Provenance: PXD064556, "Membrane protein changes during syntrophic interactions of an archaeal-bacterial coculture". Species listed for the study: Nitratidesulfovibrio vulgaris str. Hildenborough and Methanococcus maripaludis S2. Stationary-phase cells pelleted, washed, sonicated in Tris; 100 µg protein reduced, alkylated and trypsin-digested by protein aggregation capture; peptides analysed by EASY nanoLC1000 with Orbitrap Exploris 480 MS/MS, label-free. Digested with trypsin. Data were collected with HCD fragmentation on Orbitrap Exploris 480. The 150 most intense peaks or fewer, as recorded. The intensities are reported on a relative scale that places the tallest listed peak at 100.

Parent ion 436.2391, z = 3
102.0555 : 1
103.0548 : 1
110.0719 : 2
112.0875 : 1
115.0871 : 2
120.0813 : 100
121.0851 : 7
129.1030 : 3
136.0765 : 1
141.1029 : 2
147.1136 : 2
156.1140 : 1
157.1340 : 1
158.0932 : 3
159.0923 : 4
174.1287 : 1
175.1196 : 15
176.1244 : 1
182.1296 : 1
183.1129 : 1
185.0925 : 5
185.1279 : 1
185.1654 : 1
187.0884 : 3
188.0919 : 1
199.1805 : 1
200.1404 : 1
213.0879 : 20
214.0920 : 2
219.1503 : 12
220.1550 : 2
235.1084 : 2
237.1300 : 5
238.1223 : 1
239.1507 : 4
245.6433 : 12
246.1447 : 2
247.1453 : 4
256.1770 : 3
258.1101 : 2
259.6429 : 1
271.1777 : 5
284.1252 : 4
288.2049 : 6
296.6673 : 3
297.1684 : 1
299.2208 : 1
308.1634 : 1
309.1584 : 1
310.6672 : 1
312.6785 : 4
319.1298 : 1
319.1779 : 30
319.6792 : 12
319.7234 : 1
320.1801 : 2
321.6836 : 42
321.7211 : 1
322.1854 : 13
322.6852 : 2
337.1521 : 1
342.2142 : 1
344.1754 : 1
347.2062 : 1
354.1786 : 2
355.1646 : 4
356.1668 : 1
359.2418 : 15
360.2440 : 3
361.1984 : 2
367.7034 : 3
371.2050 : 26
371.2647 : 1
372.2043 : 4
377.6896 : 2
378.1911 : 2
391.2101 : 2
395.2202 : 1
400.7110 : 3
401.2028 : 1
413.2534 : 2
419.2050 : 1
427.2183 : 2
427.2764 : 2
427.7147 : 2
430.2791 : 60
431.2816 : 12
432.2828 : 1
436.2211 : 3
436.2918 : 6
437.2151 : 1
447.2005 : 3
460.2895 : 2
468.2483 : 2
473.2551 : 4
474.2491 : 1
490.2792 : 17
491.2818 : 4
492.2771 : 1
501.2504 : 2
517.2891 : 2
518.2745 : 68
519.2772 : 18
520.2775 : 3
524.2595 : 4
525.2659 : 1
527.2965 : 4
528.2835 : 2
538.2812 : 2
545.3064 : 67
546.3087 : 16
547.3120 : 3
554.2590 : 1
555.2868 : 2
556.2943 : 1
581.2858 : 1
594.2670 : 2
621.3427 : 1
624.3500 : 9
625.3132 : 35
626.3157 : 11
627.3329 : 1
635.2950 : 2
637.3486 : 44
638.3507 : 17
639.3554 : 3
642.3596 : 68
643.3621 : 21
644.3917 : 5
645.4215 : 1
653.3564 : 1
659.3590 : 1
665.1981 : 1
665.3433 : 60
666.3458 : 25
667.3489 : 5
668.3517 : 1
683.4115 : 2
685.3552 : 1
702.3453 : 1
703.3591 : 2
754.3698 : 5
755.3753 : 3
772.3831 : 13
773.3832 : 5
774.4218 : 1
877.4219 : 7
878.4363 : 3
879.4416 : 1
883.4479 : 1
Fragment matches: y1 +R = 175.1196, y2 +L = 288.2049, y3 +A = 359.2418, y4 +A = 430.2791, y5 +D = 545.3064, y6 +P = 642.3596, y6++ = 321.6836, y7++ +F = 395.2202, b2 +VR = 256.1770, b3 +D = 371.2050, b4 +F = 518.2745, b4++ = 259.6429, b5 +F = 665.3433, b7 +PD = 877.4219, y1-NH3 = 158.0932, y2-NH3 = 271.1777, y3-NH3 = 342.2142, y4-NH3 = 413.2534, y5-H2O = 527.2965, y5-NH3 = 528.2835, y6-H2O = 624.3500, y6-H2O++ = 312.6785, b2-NH3 = 239.1507, b3-NH3 = 354.1786, b4-NH3 = 501.2504, a4 = 490.2792, a5 = 637.3486, int(AL-CO) = 157.1340, int(PD-CO) = 185.0925, int(AL) = 185.1279, int(PD) = 213.0879, int(DAA) = 258.1101, int(PDA) = 284.1252, int(PDAA) = 355.1646, int(RDF) = 419.2050, int(PDAAL) = 468.2483, R-NH3 immonium = 112.0875, F immonium = 120.0813, F immonium 13C = 121.0851, y1 13C = 176.1244, int(PD) 13C = 214.0920, y6++ 13C = 322.1854, y6++ 13C2 = 322.6852, int(PDAA) 13C = 356.1668, y3 13C = 360.2440, y4 13C = 431.2816, y4 13C2 = 432.2828, a4 13C = 491.2818, b4 13C = 519.2772, b4 13C2 = 520.2775, y5 13C = 546.3087, y5 13C2 = 547.3120, a5 13C = 638.3507, a5 13C2 = 639.3554, y6 13C = 643.3621, b5 13C = 666.3458, b5 13C2 = 667.3489, b5 13C3 = 668.3517
Peptide: VRDFFPDAALR, 0.99
PTMs: none
Theoretical neutral mass: 1305.6830 Da
Precursor mass error: +9.6 ppm
Intensity explained: 74%
Bond coverage: 9 of 10
Protein match: Ribosomal protein uS12 methylthiotransferase RimO (rimO, Q726F7)